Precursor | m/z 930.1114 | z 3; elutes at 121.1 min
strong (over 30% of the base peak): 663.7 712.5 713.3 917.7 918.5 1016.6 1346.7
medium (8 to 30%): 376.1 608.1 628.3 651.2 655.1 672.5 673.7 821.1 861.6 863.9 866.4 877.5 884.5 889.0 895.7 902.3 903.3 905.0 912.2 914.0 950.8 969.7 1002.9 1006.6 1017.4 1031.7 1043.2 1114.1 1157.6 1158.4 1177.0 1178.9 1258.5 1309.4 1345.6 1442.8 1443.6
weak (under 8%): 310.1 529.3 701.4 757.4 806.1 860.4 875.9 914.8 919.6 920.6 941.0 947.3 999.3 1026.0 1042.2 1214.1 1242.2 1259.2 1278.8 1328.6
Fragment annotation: 376.1 y1 +K[+229.1629], 651.2 y3 +C[+57.0215]D, 1157.6 y7, 1258.5 y8 +T, 1345.6 y9 +S, 529.3 b3 +[+229.1629]-TVV, 628.3 b4 +V, 1016.6 b7 +NC[+57.0215]N, 672.5 b10 2+ +PET, 1442.8 b11 +V, 947.3 b15 2+, 1328.6 y9-NH3, 884.5 b6-H2O, 663.7 b10-H2O 2+, 877.5 y13-H2O 2+ or y5-H2O, 1017.4 b7 isotope
Top hit: [+229.1629]-TVVVNC[+57.0215]NPETVSTDFDEC[+57.0215]DK[+229.1629] via the M+1 peak
Certainty: 0.85
Other candidates: other, probability 0.15
Mods: a TMT 6/10/11-plex tag on the N-terminus, carbamidomethylation on C6, carbamidomethylation on C18 and a TMT 6/10/11-plex tag on K20
Formula: C111[13C]8H189N27[15N]2O43S2
Protein match: Carbamoyl-phosphate synthase [ammonia], mitochondrial (Cps1, Q8C196)
Organism: Mus musculus
Observed mass: 2787.312 Da (M+1 peak)
Order not fixed by the main ion series: T1-V3, N5-N7, P8-T10, D14-F15, D16-E17, C18-D19

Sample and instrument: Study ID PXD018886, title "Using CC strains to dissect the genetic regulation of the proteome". The sample was sourced from Mus musculus. Liver proteomes from male and female mice of 58 Collaborative Cross inbred strains were profiled to study genetic and sex regulation of protein abundance and map protein QTLs. Samples were multiplexed in twelve TMT11plex sets with a pooled reference channel, each fractionated before LC-MS/MS. The sample: material: liver; strain: Collaborative Cross inbred strains (mixed); mixed: 10 Collaborative Cross mice of both sexes plus pooled reference channel. Digestion: trypsin. Recorded with CID fragmentation (instrument: Orbitrap Fusion Lumos). MS2 resolution: low (0.5 m/z tolerance).